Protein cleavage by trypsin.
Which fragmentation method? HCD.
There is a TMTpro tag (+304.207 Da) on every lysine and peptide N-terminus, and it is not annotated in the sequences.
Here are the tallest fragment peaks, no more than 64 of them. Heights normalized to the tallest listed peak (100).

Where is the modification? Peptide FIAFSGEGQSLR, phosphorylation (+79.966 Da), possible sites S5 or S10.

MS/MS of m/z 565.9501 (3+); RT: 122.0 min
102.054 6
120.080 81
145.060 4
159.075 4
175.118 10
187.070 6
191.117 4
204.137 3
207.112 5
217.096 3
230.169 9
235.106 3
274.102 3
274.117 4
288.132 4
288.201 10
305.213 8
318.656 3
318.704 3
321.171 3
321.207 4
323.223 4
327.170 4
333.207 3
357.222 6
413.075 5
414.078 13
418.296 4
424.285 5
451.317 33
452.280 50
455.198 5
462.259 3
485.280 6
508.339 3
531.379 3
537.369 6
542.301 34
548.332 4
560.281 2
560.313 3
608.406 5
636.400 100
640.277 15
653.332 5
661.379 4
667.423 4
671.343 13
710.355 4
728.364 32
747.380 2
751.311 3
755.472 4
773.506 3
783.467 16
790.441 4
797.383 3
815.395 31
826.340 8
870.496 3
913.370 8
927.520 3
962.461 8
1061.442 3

Position of the modification: S10. Written out: FIAFSGEGQS[+79.9663]LR. Ion evidence (y3 at 455.198, y5 at 640.277 and y7 at 826.340) fits S10, not S5.

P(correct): 0.99
Assignments:
- y1, 175.118
- y2, 288.201
- y3, 455.198
- y5, 640.277
- y7, 826.340
- y8, 913.370
- b1, 452.280
- b3, 636.400
- b4, 783.467
- b5, 870.496
- b6, 927.520
- y3-H3PO4, 357.222
- y4-H3PO4, 485.280
- y5-H3PO4, 542.301
- y6-H3PO4, 671.343
- y6-H2O, 751.311
- y7-H3PO4, 728.364
- y8-H3PO4, 815.395
- y9-H3PO4, 962.461
- a1, 424.285
- a2, 537.369
- a3, 608.406
- a4, 755.472
- int(SG), 145.060
- int(GE-CO), 159.075
- int(GE), 187.070
- int(FS-CO), 207.112
- int(FS-H2O), 217.096
- int(FS), 235.106
- int(SGE), 274.102
- immonium E, 102.054
- immonium F, 120.080
- intact tag, 305.213